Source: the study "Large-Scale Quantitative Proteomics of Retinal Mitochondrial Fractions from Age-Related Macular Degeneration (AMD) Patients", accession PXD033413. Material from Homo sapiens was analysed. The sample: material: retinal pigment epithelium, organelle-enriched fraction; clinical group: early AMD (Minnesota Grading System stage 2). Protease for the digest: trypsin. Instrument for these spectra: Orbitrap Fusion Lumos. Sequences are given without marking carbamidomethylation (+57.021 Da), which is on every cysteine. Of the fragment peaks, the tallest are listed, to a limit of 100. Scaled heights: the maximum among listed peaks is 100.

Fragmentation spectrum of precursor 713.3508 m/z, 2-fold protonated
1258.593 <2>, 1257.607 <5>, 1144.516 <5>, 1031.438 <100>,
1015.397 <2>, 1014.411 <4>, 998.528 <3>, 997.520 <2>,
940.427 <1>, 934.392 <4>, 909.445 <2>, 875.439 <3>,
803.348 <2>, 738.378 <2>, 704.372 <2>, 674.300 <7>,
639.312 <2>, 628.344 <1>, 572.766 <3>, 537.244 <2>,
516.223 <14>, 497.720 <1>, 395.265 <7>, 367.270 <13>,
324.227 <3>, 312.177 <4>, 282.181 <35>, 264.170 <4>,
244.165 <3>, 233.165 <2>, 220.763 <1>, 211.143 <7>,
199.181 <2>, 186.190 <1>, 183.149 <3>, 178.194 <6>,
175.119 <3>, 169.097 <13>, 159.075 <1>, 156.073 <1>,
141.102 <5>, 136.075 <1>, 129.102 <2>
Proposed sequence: APLIPMEHCTTR
Match confidence: 99%
Elemental formula: C60H100N18O18S2; Theoretical neutral mass: 1424.6904 Da; Cleavages seen: 8 of 11; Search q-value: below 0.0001; Species: Homo sapiens; Residues the ladder does not order: A1-P2, C9-T11
Fragment matches: 175.119: y1; 537.244: y4; 674.300: y5; 803.348: y6; 934.392: y7; 1031.438: y8; 516.223: y8 2+; 1144.516: y9; 572.766: y9 2+; 1257.607: y10; 169.097: b2; 282.181: b3; 395.265: b4; 1014.411: y8-NH3; 264.170: b3-H2O; 141.102: a2; 367.270: a4; 183.149: PL-CO internal; 211.143: PL internal; 324.227: PLI internal